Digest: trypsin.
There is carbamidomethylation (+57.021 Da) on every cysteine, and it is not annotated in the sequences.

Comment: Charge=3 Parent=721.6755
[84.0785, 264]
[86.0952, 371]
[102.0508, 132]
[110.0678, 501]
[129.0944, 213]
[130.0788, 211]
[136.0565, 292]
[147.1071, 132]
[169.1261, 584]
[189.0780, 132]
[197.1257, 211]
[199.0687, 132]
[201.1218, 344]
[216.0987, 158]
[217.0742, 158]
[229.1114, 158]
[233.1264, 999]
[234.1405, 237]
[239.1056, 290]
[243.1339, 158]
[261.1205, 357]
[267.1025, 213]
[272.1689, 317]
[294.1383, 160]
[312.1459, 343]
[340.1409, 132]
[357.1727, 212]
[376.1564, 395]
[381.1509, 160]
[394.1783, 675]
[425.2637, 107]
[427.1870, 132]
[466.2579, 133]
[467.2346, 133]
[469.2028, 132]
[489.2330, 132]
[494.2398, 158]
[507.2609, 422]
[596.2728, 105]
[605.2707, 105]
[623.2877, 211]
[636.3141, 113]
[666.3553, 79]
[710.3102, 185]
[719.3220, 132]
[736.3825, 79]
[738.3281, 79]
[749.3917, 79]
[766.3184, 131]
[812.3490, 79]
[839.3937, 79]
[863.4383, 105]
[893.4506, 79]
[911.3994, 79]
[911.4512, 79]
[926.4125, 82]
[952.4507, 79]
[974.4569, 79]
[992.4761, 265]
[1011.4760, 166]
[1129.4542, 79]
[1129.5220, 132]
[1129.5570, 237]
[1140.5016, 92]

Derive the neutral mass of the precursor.
The calculation (m/z − 1.00728) × 3 returns 2162.005 Da.

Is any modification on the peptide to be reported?
Yes, this peptide carries oxidation on M1.

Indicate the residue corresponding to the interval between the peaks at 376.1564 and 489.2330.
The difference is 113.0766, which corresponds to leucine or isoleucine (L/I), residue mass 113.0841.

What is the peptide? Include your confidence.
M[Oxidation]IDLSEESLHENIEICSK
Certainty: very high

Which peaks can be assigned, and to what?
a(2) 233.1264 | y(3) 394.1783 | y(4) 507.2609 | b(3) 376.1564 | imm. L/I 86.0952 | b(2) 261.1205 | y(8) 992.4761 | imm. K-17 84.0785 | y(2) 234.1405 | internal ENI 357.1727 | b(2)-64 197.1257 | internal HEN 381.1509 | internal LHEN 494.2398 | y(1) 147.1071 | y(3)-17^2 189.0780 | b(4) 489.2330 | y(9) 1129.5220 | y(5) 636.3141 | y(7) 863.4383 | y(6) 749.3917 | y(8)-18 974.4569

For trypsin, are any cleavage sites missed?
It has none.

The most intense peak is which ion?
You are looking at a(2) at m/z 233.1264, which corresponds to the first 2 residues (MI), charge 1+, minus CO.

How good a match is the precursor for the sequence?
Calculation gives m/z 721.6697, hence an error of +8.1 ppm.

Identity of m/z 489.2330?
That's b(4) at m/z 489.2330, in other words the first 4 residues (MIDL), charge 1+.